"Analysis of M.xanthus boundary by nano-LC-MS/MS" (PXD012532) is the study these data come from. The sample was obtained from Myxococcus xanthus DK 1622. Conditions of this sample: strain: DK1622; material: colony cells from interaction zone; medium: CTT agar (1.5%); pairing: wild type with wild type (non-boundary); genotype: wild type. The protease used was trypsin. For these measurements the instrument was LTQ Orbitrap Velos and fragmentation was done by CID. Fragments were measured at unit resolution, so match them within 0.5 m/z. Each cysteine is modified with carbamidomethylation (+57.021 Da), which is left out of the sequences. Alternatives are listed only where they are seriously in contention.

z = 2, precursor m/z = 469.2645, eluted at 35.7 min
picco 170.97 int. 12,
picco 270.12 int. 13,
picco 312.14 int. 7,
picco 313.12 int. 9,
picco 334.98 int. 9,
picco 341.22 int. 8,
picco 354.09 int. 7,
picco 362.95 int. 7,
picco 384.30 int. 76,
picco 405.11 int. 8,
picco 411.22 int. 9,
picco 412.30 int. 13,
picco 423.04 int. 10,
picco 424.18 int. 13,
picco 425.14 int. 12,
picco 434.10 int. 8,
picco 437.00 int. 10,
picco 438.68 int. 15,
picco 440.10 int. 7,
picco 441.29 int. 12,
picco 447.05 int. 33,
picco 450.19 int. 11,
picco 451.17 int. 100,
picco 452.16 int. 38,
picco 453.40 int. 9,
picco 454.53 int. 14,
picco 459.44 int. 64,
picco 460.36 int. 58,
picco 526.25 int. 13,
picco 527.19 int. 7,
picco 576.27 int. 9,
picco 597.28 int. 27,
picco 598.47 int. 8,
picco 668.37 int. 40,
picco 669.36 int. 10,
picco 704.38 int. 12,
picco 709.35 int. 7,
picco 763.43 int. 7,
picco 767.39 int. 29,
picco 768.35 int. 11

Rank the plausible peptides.
AVVAADVHR
Probability: 99%

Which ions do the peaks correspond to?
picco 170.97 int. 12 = b2,
picco 270.12 int. 13 = b3,
picco 312.14 int. 7 = y2,
picco 313.12 int. 9 = ?,
picco 334.98 int. 9 = ?,
picco 341.22 int. 8 = b4,
picco 354.09 int. 7 = ?,
picco 362.95 int. 7 = ?,
picco 384.30 int. 76 = y7++,
picco 405.11 int. 8 = ?,
picco 411.22 int. 9 = y3,
picco 412.30 int. 13 = b5,
picco 423.04 int. 10 = ?,
picco 424.18 int. 13 = ?,
picco 425.14 int. 12 = ?,
picco 434.10 int. 8 = ?,
picco 437.00 int. 10 = ?,
picco 438.68 int. 15 = ?,
picco 440.10 int. 7 = ?,
picco 441.29 int. 12 = ?,
picco 447.05 int. 33 = ?,
picco 450.19 int. 11 = ?,
picco 451.17 int. 100 = ?,
picco 452.16 int. 38 = ?,
picco 453.40 int. 9 = ?,
picco 454.53 int. 14 = ?,
picco 459.44 int. 64 = ?,
picco 460.36 int. 58 = ?,
picco 526.25 int. 13 = y4,
picco 527.19 int. 7 = ?,
picco 576.27 int. 9 = ?,
picco 597.28 int. 27 = y5,
picco 598.47 int. 8 = y5 isotope,
picco 668.37 int. 40 = y6,
picco 669.36 int. 10 = y6 isotope,
picco 704.38 int. 12 = ?,
picco 709.35 int. 7 = ?,
picco 763.43 int. 7 = b8,
picco 767.39 int. 29 = y7,
picco 768.35 int. 11 = y7 isotope